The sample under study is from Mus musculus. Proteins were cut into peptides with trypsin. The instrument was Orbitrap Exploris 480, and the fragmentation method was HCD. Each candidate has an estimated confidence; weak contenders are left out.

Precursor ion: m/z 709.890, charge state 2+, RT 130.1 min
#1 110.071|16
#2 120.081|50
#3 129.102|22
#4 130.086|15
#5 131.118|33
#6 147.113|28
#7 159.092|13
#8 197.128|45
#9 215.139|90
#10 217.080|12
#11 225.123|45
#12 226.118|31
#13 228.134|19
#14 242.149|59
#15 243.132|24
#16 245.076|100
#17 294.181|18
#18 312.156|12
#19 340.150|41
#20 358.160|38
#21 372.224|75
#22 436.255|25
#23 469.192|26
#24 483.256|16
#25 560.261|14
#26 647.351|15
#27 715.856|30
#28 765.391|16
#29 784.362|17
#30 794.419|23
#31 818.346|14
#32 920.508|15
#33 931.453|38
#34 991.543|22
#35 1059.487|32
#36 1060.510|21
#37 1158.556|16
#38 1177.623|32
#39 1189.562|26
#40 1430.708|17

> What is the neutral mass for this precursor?
1417.765 Da, found by subtracting 1.00728 from the m/z and multiplying the difference by 2.

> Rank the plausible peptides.
IQWAEELIAAFK
Conf.: 0.99
Runners-up: none in contention

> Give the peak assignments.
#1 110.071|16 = ?
#2 120.081|50 = Imm-F
#3 129.102|22 = y1-H2O
#4 130.086|15 = y1-NH3
#5 131.118|33 = ?
#6 147.113|28 = y1
#7 159.092|13 = Imm-W
#8 197.128|45 = ?
#9 215.139|90 = ?
#10 217.080|12 = ?
#11 225.123|45 = b2-NH3
#12 226.118|31 = ?
#13 228.134|19 = ?
#14 242.149|59 = b2
#15 243.132|24 = ?
#16 245.076|100 = ?
#17 294.181|18 = y2
#18 312.156|12 = ?
#19 340.150|41 = ?
#20 358.160|38 = ?
#21 372.224|75 = ?
#22 436.255|25 = y4
#23 469.192|26 = ?
#24 483.256|16 = ?
#25 560.261|14 = ?
#26 647.351|15 = ?
#27 715.856|30 = ?
#28 765.391|16 = ?
#29 784.362|17 = ?
#30 794.419|23 = ?
#31 818.346|14 = ?
#32 920.508|15 = y8
#33 931.453|38 = ?
#34 991.543|22 = y9
#35 1059.487|32 = ?
#36 1060.510|21 = ?
#37 1158.556|16 = ?
#38 1177.623|32 = y10
#39 1189.562|26 = ?
#40 1430.708|17 = ?
Another precursor seems to contribute: ELDELVGAIEEHFFQPQK [z=3] - 243.132 b2 | 358.160 b3 | 372.224 y3 | 647.351 y5 | 794.419 y6 | 1189.562 y9 | 1430.708 y12